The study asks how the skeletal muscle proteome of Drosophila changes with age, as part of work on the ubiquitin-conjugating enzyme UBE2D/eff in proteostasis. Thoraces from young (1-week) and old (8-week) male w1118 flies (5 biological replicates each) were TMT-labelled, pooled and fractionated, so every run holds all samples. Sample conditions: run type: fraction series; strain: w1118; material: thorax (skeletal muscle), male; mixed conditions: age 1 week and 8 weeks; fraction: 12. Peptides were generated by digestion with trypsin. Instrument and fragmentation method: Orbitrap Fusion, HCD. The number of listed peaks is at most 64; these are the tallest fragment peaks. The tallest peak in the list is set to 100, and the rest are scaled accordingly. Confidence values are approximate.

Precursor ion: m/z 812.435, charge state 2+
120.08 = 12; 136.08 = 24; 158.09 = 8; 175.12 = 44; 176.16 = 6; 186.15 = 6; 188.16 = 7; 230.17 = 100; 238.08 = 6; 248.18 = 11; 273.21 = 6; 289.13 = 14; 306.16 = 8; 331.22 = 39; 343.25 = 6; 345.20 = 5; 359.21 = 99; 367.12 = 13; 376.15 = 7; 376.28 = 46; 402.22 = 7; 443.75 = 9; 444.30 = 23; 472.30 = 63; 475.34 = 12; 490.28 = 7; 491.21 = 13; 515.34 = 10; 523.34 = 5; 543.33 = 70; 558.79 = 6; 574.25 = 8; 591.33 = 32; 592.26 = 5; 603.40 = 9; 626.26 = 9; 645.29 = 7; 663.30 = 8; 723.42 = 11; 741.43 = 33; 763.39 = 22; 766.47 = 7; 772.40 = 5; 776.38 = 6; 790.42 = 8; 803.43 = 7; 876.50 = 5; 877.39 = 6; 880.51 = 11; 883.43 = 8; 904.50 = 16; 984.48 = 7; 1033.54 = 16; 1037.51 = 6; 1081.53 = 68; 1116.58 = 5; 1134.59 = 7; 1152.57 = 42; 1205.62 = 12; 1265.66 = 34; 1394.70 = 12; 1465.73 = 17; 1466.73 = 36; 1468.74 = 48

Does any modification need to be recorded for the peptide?
The answer is yes: a TMT 6/10/11-plex tag on the N-terminus.

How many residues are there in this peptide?
Its length is 12 residues.

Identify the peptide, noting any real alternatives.
1. [TMT6plex]-EIAPTYETALMR: 99%

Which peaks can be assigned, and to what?
175.12 (y_1); 306.16 (y_2); 490.28 (y_4); 591.33 (y_5); 883.43 (y_7); 984.48 (y_8); 1081.53 (y_9); 1152.57 (y_10); 1265.66 (y_11); 359.21 (b_1); 472.30 (b_2); 543.33 (b_3); 741.43 (b_5); 904.50 (b_6); 1033.54 (b_7); 1134.59 (b_8); 1205.62 (b_9); 158.09 (y_1-17); 289.13 (y_2-17); 402.22 (y_3-17); 723.42 (b_5-18); 1116.58 (b_8-18); 331.22 (a_1); 444.30 (a_2); 515.34 (a_3); 876.50 (a_6); 803.43 (precursor-18^2); 491.21 (int(PTYE)); 592.26 (int(PTYET)); 663.30 (int(PTYETA)); 136.08 (Imm-Y); 230.17 (tag ion)